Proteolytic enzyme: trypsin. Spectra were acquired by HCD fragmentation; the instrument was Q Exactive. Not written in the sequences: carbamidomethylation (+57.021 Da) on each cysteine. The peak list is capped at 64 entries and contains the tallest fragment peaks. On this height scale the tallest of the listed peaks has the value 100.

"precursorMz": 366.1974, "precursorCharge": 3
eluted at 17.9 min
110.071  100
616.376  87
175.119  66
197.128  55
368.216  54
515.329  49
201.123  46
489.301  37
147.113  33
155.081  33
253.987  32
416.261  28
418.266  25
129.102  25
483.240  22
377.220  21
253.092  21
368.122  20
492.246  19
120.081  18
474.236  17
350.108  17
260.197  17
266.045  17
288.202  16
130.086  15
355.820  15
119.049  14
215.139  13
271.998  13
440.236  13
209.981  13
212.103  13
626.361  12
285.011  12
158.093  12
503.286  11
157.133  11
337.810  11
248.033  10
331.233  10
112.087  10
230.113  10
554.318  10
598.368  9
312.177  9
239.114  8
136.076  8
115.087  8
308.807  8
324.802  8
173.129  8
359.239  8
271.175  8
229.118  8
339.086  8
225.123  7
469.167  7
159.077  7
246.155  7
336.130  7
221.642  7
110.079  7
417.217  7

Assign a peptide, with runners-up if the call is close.
IDDHTVQLR
Assignment confidence: 0.99
Not ruled out: nothing close

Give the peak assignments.
110.071: imm. H
112.087: imm. R-NH3
158.093: y1-NH3
175.119: y1
201.123: a2
229.118: b2
239.114: int(HT)
253.092: int(DH)
271.175: y2-NH3
288.202: y2
368.122: int(DDH)
368.216: y6-H2O^2
377.220: y6^2
416.261: y3
469.167: int(DDHT)
483.240: y8-H2O^2
492.246: y8^2
515.329: y4
598.368: y5-H2O
616.376: y5

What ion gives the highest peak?
m/z 110.071 is labelled imm. H, which refers to the immonium ion of histidine.

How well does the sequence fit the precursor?
A theoretical m/z of 366.1964 puts the error at +2.8 ppm.

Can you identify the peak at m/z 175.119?
The annotation at m/z 175.119 is y1, which stands for the last residue (R), charge 1+.